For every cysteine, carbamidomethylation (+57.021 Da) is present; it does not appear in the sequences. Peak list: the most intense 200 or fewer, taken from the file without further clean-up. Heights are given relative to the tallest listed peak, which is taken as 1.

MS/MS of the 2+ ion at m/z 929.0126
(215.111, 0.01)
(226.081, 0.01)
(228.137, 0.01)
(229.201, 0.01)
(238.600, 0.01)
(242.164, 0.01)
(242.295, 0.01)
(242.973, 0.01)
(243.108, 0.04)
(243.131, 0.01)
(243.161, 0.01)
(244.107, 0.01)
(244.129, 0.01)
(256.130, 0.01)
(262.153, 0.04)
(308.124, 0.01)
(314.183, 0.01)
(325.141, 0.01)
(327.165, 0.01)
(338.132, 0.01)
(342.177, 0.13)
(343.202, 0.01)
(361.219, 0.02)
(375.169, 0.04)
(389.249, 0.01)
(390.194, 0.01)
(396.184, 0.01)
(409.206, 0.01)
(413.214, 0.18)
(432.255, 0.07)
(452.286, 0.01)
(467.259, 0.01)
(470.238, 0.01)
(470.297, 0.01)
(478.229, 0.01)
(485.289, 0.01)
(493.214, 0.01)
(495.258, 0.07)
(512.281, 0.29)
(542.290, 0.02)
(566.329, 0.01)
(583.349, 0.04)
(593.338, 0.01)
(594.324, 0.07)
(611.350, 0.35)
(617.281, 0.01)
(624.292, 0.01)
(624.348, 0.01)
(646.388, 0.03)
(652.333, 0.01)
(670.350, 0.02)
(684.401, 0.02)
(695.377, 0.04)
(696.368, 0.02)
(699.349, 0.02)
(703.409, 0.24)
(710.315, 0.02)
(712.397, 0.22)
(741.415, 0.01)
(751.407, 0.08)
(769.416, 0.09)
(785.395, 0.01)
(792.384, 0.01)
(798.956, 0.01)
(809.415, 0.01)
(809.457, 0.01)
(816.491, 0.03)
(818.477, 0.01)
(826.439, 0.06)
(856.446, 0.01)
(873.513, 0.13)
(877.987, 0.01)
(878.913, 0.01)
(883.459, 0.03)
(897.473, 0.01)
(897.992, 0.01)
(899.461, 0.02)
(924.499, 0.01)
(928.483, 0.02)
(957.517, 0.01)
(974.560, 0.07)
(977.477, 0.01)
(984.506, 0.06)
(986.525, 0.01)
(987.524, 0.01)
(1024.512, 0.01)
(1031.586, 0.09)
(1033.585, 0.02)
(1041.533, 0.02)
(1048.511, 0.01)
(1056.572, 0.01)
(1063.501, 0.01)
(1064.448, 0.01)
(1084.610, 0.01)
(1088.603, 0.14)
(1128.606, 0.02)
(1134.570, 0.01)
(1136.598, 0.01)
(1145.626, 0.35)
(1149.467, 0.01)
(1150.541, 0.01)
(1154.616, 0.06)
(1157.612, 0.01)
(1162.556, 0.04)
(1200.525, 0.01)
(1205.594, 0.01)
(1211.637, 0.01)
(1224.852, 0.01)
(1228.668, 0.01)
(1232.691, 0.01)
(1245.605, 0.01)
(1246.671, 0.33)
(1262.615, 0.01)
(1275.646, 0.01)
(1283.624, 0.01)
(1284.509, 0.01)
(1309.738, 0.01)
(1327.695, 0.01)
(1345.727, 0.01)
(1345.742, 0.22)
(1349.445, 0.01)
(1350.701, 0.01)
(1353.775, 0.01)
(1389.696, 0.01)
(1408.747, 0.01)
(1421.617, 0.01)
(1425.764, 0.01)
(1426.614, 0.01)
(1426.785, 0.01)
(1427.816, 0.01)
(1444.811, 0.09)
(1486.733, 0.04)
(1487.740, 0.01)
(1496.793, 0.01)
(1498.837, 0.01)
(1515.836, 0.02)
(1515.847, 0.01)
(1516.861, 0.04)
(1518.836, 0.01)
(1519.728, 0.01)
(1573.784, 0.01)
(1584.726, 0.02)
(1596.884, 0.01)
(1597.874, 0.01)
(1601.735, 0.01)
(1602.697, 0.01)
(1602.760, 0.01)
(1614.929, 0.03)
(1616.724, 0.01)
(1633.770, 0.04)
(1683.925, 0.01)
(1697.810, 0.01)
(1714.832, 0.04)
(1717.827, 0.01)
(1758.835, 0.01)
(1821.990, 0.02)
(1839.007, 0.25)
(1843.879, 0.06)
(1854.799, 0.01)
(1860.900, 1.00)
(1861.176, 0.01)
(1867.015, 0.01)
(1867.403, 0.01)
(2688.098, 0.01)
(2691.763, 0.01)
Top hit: NQVAVVTGGGTGIGK[hydroxyisobutyryl]AVSR
Confidence: 0.90
Modified residues: hydroxyisobutyrylation on K15
Molecular formula: C78H137N25O27
Theoretical neutral mass: 1856.0116 Da
Mass error: -0.5 ppm
Share of listed intensity explained: 61%
Backbone bonds with an ion: 16 of 18
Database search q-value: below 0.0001
Protein: Peroxisomal trans-2-enoyl-CoA reductase (Pecr, Q99MZ7)
Order not shown by the fragments: N1-Q2, S18-R19
Annotated peaks:
215.111 a2
226.081 b2-NH3
243.108 b2
262.153 y2
314.183 a3
342.177 b3
361.219 y3
396.184 b4-NH3
413.214 b4
432.255 y4
495.258 b5-NH3
512.281 b5
593.338 b6-H2O
594.324 b6-NH3
611.350 b6
646.388 y5
684.401 a7
695.377 b7-NH3
703.409 y6
712.397 b7
751.407 b8-H2O
769.416 b8
798.956 y17-H2O++
809.415 b9-NH3
816.491 y7
826.439 b9
873.513 y8
883.459 b10
974.560 y9
984.506 b11
1024.512 b12-NH3
1031.586 y10
1041.533 b12
1088.603 y11
1128.606 y12-NH3
1136.598 b13-H2O
1145.626 y12
1154.616 b13
1211.637 b14
1228.668 y13-H2O
1246.671 y13
1345.742 y14
1408.747 b15-NH3
1425.764 b15
1444.811 y15
1496.793 b16
1515.847 y16

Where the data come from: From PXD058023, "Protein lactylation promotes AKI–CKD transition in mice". Species of origin: Mus musculus. Sample conditions: material: kidney. Protease: trypsin. The spectra were recorded on timsTOF Pro. The software merged each recognised isotope cluster into one peak at charge 1.